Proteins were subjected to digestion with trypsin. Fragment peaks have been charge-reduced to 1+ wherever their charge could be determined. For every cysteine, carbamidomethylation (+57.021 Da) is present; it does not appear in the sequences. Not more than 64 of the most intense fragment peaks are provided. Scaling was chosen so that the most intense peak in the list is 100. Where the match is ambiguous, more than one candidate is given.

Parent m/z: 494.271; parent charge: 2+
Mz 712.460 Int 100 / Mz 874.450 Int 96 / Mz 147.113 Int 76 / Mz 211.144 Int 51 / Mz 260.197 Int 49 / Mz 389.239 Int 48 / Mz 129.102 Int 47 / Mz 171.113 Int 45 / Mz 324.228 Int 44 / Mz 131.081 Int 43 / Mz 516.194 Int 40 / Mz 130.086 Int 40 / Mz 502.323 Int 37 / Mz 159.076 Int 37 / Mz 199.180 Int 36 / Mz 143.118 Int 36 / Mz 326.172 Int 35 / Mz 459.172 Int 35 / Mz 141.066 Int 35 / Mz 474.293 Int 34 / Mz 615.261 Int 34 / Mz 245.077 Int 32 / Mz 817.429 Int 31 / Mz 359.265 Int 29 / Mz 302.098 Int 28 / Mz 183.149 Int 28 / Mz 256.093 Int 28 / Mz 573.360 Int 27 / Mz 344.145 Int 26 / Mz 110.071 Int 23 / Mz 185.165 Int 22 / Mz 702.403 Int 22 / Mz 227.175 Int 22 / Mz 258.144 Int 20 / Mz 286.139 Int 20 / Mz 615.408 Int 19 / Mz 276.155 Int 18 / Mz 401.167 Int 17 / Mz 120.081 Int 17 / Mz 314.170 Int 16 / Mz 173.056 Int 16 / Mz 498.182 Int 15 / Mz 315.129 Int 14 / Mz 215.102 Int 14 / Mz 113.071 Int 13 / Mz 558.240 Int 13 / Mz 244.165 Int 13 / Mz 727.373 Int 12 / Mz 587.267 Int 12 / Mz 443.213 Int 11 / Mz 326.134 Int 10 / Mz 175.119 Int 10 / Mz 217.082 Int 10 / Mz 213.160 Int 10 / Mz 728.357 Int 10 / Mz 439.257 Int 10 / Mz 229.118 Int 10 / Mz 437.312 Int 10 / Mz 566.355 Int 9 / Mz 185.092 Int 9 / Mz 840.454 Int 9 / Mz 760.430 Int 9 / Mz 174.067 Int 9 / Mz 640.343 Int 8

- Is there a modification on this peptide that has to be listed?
  No, none.

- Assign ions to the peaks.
  y1-H2O (129.102) | y1-NH3 (130.086) | a2 (143.118) | y1 (147.113) | b2 (171.113) | a3 (258.144) | y2 (260.197) | b3 (286.139) | GDE internal (302.098) | VDV internal (314.170) | DEV-H2O internal (326.134) | DEV internal (344.145) | y3 (359.265) | GDEV internal (401.167) | EVDV internal (443.213) | DEVD internal (459.172) | y4 (474.293) | y5 (573.360) | y6 (702.403) | y7 (817.429) | y8 (874.450)

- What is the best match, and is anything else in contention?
  - LGDEVDVIK 99%